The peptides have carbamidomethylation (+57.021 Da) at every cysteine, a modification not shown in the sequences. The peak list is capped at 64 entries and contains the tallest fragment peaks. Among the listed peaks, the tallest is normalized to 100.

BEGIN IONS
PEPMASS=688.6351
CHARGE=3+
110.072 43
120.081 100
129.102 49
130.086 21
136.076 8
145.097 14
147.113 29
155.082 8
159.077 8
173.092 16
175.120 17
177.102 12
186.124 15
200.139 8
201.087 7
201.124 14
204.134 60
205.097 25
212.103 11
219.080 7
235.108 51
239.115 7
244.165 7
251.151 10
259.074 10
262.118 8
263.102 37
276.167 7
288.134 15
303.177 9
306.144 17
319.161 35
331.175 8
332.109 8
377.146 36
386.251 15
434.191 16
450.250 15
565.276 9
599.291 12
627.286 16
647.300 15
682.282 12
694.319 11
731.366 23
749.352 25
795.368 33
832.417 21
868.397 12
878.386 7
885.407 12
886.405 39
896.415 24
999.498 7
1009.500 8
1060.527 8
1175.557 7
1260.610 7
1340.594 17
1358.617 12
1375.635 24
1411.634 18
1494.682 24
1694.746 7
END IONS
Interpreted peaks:
y(1) +K: 147.113
y(3) +M(+15.99)R: 450.250
y(4) +D: 565.276
y(5) +E: 694.319
y(6) +T: 795.368
y(7) +T: 896.415
y(8) +L: 1009.500
y(11) +TDD: 1340.594
y(12) +A: 1411.634
b(2) +FG: 205.097
b(3) +T: 306.144
y(1)-H2O: 129.102
y(1)-NH3: 130.086
y(3)-CH4SO: 386.251
y(6)-CH4SO: 731.366
y(7)-CH4SO: 832.417
y(9)-CH4SO: 1060.527
y(10)-CH4SO: 1175.557
y(13)-CH4SO: 1494.682
y(15)-CH4SO: 1694.746
b(3)-H2O: 288.134
a(2): 177.102
TDD internal: 332.109
immonium F: 120.081
Peptide: FGTAEM(+15.99)ATDDLTTEDM(+15.99)RK, probability 99%
Modifications: oxidation on M6 and oxidation on M16 | Molecular formula: C83H134N22O35S2 | Precursor mass error: +0.5 ppm | Bonds covered: 11 of 17 | Order taken from the database: F1-G2, A4-M6, T8-D10, M16-R17

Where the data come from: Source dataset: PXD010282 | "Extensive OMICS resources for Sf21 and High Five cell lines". Organisms in this study: Spodoptera frugiperda and Trichoplusia ni. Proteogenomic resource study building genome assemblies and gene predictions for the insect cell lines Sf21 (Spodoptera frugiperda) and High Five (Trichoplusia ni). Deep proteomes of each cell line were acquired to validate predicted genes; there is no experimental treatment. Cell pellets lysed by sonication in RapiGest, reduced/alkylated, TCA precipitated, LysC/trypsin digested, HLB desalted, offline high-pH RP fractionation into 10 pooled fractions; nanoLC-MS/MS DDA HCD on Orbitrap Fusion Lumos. enzyme=trypsin. Charge deconvolution was applied to those fragments whose charge was readable.